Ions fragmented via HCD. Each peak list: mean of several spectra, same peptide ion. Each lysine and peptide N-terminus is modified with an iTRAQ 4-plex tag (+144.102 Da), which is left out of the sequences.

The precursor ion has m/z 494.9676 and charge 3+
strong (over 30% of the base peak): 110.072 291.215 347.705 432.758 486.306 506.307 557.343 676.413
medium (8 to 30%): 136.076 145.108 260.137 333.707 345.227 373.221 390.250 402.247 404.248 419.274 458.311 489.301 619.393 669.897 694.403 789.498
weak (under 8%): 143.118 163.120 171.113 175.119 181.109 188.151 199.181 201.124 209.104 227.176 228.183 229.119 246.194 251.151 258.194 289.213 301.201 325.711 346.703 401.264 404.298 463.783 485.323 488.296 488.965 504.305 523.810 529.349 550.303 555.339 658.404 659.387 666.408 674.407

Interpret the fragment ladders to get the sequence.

Neutral precursor mass: 1481.881 Da, from m/z 494.9676 at charge 3+.

Beginning at water plus a proton (19.018), read the y ions from the C-terminus:
y1 291.215: +272.197 = K(+144.10)
y2 419.274: +128.059 = Q
y3 506.307: +87.033 = S
y4 619.393: +113.086 = L/I
y5 676.413: +57.020 = G
y6 789.498: +113.085 = L/I
Between the last y ion and the whole peptide (MH+): 693.39 = a gap that this step does not resolve

Here is the b series, read from the N-terminus and starting from a proton (1.007):
b1 260.137: +259.130 = D with the terminal +144.10
b2 373.221: +113.084 = L/I
b3 486.306: +113.085 = L/I
b4 557.343: +71.037 = A
b5 694.403: +137.060 = H

Match: DILAHLGLSQK, calculated mass 1481.881 Da. These steps cannot tell L from I.

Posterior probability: 99%
Explained peaks:
mz,ion
110.072,Imm-H
143.118,int(LG-CO)
145.108,cleaved tag
171.113,int(LG)
181.109,int(AH-CO)
199.181,int(IL-CO)
201.124,int(LS)
209.104,int(AH)
227.176,int(IL)
251.151,int(HL)
260.137,b1
291.215,y1
345.227,a2
347.705,b5++
373.221,b2
401.264,y2-H2O
402.247,y2-NH3
404.248,b6++
419.274,y2
432.758,b7++
458.311,a3
463.783,y7++
486.306,b3
488.296,y3-H2O
488.965,parent-H2O+++
489.301,b8++
506.307,y3
523.810,b9-H2O++
529.349,a4
557.343,b4
619.393,y4
658.404,y5-H2O
659.387,y5-NH3
666.408,a5
676.413,y5
694.403,b5
789.498,y6